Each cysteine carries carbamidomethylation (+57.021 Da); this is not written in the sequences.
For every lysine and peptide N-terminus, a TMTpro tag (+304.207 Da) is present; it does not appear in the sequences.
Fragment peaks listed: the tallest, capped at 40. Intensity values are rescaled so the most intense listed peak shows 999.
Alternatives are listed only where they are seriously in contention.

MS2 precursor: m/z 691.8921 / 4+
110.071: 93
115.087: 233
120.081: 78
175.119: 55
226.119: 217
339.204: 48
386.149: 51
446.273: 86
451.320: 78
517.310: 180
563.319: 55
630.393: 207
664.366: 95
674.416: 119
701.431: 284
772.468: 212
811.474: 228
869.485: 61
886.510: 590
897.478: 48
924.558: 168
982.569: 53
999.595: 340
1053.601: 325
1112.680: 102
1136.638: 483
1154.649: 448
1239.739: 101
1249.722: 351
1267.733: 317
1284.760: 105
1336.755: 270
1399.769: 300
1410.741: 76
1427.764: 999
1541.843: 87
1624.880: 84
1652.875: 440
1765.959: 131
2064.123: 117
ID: IAANHLETLCPQIINAALALASR
Match confidence: firm, 99%
Runners-up: none
Intensity explained: 87%
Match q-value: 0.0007
Protein: Catenin alpha 3 (Ctnna3, A0A0G2JX81)
Organism: Rattus norvegicus
Observed mass: 2763.539 Da
Order not shown by the fragments: I1-N4, P11-Q12, L20-S22
Ion assignments:
110.071: 93 = immonium H
115.087: 233 = ?
120.081: 78 = ?
175.119: 55 = y1
226.119: 217 = internal PQ
339.204: 48 = internal PQI
386.149: 51 = internal CPQ
446.273: 86 = y4
451.320: 78 = ?
517.310: 180 = y5
563.319: 55 = ?
630.393: 207 = y6
664.366: 95 = ?
674.416: 119 = b4
701.431: 284 = y7
772.468: 212 = y8
811.474: 228 = b5
869.485: 61 = y9-NH3
886.510: 590 = y9
897.478: 48 = ?
924.558: 168 = b6
982.569: 53 = y10-NH3
999.595: 340 = y10
1053.601: 325 = b7
1112.680: 102 = y11
1136.638: 483 = b8-H2O
1154.649: 448 = b8
1239.739: 101 = a9
1249.722: 351 = b9-H2O
1267.733: 317 = b9
1284.760: 105 = ?
1336.755: 270 = ?
1399.769: 300 = a10
1410.741: 76 = b10-NH3
1427.764: 999 = b10
1541.843: 87 = ?
1624.880: 84 = a12
1652.875: 440 = b12
1765.959: 131 = b13
2064.123: 117 = b16

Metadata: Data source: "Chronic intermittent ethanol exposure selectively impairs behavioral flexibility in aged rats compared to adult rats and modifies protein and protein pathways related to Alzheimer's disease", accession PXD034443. Sample source (organism): Rattus norvegicus. Conditions of this sample: material: hippocampus; time: young adult (8 weeks old at start); tmt mix: ethanol gavage and water gavage rats; fraction: 19. Proteins were proteolysed with trypsin. What were the spectra measured on? Q Exactive HF.